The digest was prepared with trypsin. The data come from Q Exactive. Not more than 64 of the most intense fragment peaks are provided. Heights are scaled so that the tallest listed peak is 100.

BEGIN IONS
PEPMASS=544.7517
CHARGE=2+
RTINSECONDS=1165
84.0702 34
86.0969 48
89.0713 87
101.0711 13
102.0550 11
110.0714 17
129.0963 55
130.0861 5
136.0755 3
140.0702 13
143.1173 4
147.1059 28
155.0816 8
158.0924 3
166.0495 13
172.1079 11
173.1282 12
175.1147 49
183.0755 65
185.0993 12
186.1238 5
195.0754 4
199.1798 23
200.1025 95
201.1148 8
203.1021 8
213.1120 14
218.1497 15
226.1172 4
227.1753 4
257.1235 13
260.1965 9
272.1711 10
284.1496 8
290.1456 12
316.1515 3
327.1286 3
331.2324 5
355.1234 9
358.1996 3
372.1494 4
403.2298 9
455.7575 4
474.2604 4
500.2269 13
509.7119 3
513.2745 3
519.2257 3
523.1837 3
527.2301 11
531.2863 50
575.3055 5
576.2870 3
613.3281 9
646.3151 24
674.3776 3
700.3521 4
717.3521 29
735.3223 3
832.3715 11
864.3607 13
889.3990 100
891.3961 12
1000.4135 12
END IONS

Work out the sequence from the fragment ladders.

Precursor neutral mass is 1087.489 Da (m/z 544.7517, charge state 2+).

y ladder, starting at 19.018 for water plus a proton, read from the C-terminus:
y2 290.1456: +271.1278 = possibly D + R (order not shown)
y3 403.2298: +113.0842 = L/I
y4 474.2604: +71.0306 = A
y5 531.2863: +57.0259 = G
y6 646.3151: +115.0288 = D
y7 717.3521: +71.0370 = A
y8 832.3715: +115.0194 = D
y9 889.3990: +57.0275 = G
MH+ - last y ion: 199.10 = possibly A + Q (order not shown)

Beginning at a proton (1.007), read the b ions from the N-terminus:
b2 200.1025: +199.0952 = possibly A + Q (order not shown)
b3 257.1235: +57.0210 = G
b4 372.1494: +115.0259 = D

Together the steps give [199.0952]GDADGAL[271.1278], with each open stretch written as its mass. Read L as L or I.

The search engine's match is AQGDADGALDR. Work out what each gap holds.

AQ accounts for the 199.0952 gap (calc. 199.096).
DR accounts for the 271.1278 gap (calc. 271.128).
Whole peptide: calculated 1087.489 Da, measured 1087.489.

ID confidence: high, 99%
Explained peaks:
* 86.10 = Imm-L/I
* 101.07 = Imm-Q
* 158.09 = y1-NH3
* 172.11 = a2
* 183.08 = b2-NH3
* 200.10 = b2
* 257.12 = b3
* 290.15 = y2
* 355.12 = b4-NH3
* 372.15 = b4
* 403.23 = y3
* 474.26 = y4
* 500.23 = y10-H2O(2+)
* 513.27 = y5-H2O
* 531.29 = y5
* 646.32 = y6
* 717.35 = y7
* 832.37 = y8
* 889.40 = y9